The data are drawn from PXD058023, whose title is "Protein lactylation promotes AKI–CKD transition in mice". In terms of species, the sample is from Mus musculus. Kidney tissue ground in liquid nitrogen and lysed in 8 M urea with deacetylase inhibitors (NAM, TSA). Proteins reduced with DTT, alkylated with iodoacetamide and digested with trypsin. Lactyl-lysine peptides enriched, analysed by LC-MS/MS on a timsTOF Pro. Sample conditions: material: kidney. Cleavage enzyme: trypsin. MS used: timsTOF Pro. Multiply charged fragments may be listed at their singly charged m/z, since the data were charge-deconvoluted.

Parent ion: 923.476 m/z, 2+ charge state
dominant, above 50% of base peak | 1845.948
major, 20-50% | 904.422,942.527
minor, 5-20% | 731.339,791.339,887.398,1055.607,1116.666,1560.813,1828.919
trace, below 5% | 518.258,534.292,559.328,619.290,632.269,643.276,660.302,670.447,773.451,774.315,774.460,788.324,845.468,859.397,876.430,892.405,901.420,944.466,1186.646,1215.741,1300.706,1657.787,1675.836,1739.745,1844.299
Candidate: GLDPYNMLPPK[hydroxyisobutyryl]AASGTK
Conf.: highly likely, 90%
Not ruled out: none
Chemical formula: C82H132N20O26S; Calculated mass: 1844.9342 Da; Intensity explained: 83%; Backbone bonds with an ion: 8 of 16; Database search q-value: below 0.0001; Precursor neutral mass: 1844.937 Da; Order taken from the database: G1-L2, P4-Y5, P10-K11, A12-K17
Marked peaks: 534.292: y6+ | 845.468: y8+ | 942.527: y9+ | 1055.607: y10+ | 1186.646: y11+ | 1300.706: y12+ | 1560.813: y14+ | 1675.836: y15+ | 660.302: b6+ | 791.339: b7+ | 904.422: b8+ | 643.276: b6-NH3+ | 774.315: b7-NH3+ | 887.398: b8-NH3+ | 876.430: a8+ | 1845.948: parent+ | 619.290: internal PYNML